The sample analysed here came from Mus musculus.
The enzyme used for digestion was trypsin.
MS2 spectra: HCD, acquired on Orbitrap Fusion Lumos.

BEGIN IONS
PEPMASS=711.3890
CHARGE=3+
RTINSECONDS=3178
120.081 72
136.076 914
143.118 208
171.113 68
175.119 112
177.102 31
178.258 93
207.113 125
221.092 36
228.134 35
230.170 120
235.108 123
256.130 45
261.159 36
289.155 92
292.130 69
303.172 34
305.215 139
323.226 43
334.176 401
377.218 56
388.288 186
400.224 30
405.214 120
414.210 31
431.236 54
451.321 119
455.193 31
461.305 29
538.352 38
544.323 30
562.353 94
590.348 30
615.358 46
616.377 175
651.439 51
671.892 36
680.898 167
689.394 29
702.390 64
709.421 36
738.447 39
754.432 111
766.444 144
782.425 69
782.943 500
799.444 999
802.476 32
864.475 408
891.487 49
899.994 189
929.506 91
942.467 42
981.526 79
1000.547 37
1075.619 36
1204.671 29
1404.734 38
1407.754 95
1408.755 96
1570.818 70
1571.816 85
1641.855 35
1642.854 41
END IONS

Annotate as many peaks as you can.
120.081 -> immonium F, 136.076 -> immonium Y, 143.118 -> a2, 171.113 -> b2, 175.119 -> y1, 207.113 -> internal YA-28, 221.092 -> internal YG, 235.108 -> internal YA, 256.130 -> internal PSA, 292.130 -> internal AYG, 305.215 -> cleaved tag, 334.176 -> b3, 377.218 -> a4, 400.224 -> y7^2+, 405.214 -> b4, 414.210 -> y3-17, 431.236 -> y3, 455.193 -> internal YAYG, 544.323 -> y4, 562.353 -> internal EK[TMTpro], 615.358 -> y5, 616.377 -> y8^2+, 671.892 -> y9-18^2+, 680.898 -> y9^2+, 702.390 -> y6, 709.421 -> internal FEK[TMTpro], 754.432 -> y10^2+, 766.444 -> internal GFEK[TMTpro], 782.943 -> y11^2+, 799.444 -> y7, 864.475 -> y12^2+, 891.487 -> y13-17^2+, 899.994 -> y13^2+, 981.526 -> y14^2+, 1570.818 -> b12-18, 1571.816 -> b12-17

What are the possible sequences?
#1 GIYAYGFEK[TMTpro]PSAIQQR 99%

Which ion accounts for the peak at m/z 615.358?
Identity of m/z 615.358: y5 - the last 5 residues (AIQQR), charge 1+.

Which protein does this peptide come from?
Eukaryotic initiation factor 4A-I (Eif4a1, P60843), residues 46 to 61; the same sequence is also encoded elsewhere (other genes: 4).

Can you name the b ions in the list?
b2, b3 and b4.

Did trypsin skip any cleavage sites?
No missed cleavages.